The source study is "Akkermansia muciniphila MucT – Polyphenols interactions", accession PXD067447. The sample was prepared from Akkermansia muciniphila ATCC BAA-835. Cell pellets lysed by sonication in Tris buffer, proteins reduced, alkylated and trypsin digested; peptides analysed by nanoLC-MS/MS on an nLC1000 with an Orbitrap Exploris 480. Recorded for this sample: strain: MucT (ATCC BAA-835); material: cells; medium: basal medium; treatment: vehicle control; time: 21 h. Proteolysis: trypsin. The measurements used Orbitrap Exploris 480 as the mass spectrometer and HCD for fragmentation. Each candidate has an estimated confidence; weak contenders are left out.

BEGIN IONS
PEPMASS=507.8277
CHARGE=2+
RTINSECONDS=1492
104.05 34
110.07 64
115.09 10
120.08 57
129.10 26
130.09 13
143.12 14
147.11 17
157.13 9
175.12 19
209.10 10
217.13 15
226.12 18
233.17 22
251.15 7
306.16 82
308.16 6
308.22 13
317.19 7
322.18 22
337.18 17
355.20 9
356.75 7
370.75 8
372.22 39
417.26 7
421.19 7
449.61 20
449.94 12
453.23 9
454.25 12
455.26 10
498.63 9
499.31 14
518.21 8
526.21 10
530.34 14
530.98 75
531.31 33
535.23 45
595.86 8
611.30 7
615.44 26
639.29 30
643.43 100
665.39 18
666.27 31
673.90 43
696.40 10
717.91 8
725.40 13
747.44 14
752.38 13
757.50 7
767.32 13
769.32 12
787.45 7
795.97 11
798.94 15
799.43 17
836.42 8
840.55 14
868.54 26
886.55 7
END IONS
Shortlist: {"LFRLIPQK": "99%"}
Formula: C49H83N13O10; Theoretical neutral mass: 1013.6386 Da; Explained intensity: 30%; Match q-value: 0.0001; Observed mass: 1013.641 Da; Residues the ladder does not order: L1-R3
Peak assignments:
- y1, 147.11
- y3, 372.22
- b3, 417.26
- b4, 530.34
- b5, 643.43
- b6++, 370.75
- b7, 868.54
- y1-H2O, 129.10
- y1-NH3, 130.09
- y3-NH3, 355.20
- a2, 233.17
- a5, 615.44
- a7, 840.55
- prec-NH3++, 499.31
- Imm-F, 120.08
Likely interfering peptide: IAHMGELTMNDMR (3+), giving y1 175.12, y2 306.16, b4 453.23, y4 535.23, b6 639.29, y5 666.27, b7 752.38, y6 767.32